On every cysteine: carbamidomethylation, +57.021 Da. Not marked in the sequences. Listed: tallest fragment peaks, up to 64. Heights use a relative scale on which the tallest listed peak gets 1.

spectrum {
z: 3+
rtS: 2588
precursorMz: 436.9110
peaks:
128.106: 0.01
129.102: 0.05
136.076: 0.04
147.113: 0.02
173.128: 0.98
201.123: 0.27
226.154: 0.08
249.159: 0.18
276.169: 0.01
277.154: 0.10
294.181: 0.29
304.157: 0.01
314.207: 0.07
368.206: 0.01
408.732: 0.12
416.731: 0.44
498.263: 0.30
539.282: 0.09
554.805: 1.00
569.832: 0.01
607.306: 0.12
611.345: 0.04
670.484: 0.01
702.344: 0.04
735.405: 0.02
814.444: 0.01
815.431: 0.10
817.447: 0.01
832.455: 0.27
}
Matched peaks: 129.10 (y1-H2O) | 136.08 (Imm-Y) | 147.11 (y1) | 173.13 (a2) | 201.12 (b2) | 226.15 (internal-PK) | 276.17 (y2-H2O) | 277.15 (y2-NH3) | 294.18 (y2) | 304.16 (y5 2+) | 314.21 (b3) | 368.21 (y6 2+) | 416.73 (y7 2+) | 498.26 (y8 2+) | 539.28 (internal-PKPTD) | 554.81 (y9 2+) | 607.31 (y5) | 611.35 (y10 2+) | 735.41 (y6) | 814.44 (y7-H2O) | 815.43 (y7-NH3) | 832.46 (y7)
What it could be:
* SILYPKPTDFK [0.99]
Molecular formula: C63H97N13O17
Monoisotopic mass: 1307.7125 Da
Share of listed intensity explained: 92%
Precursor neutral mass: 1307.711 Da
Order not fixed by the main ion series: P7-D9

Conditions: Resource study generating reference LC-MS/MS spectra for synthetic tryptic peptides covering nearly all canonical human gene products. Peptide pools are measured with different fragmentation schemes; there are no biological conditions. Recorded for this sample: run type: standard. Ions fragmented via HCD. No biological sample was used; the peptides were synthesised.